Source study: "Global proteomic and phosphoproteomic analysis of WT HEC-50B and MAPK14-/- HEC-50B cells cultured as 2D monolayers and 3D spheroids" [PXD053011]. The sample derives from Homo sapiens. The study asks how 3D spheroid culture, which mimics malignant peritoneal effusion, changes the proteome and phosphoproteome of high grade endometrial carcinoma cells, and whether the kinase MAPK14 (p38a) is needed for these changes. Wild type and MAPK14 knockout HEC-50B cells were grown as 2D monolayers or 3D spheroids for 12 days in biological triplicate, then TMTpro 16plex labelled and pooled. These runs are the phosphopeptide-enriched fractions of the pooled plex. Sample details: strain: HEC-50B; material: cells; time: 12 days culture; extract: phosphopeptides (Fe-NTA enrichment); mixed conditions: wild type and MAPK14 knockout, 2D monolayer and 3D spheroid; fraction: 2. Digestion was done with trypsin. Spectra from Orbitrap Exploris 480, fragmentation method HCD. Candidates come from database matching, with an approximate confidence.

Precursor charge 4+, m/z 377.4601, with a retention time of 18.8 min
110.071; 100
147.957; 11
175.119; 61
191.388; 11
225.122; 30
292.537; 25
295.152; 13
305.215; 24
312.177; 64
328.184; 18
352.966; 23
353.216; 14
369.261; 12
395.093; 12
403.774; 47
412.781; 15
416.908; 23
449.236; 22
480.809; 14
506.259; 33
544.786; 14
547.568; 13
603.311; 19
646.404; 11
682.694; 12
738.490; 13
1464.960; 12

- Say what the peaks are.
    175.119 y1
  312.177 y2
  449.236 y3
  225.122 y3^2+
  506.259 y4
  603.311 y5
  369.261 b1^2+
  295.152 y2-NH3
  403.774 b2-H3PO4^2+
  480.809 b4-H3PO4^2+
  352.966 precursor-H3PO4^4+
  110.071 imm. H
  305.215 whole tag
  353.216 precursor-H3PO4^4+ 13C

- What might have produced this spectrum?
  * [+304.2071]-K[+304.2071]S[+79.9663]PGHHR: confident

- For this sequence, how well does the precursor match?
  The m/z calculates to 377.4601, so the error is 0.0 ppm.

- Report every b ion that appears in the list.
  b1.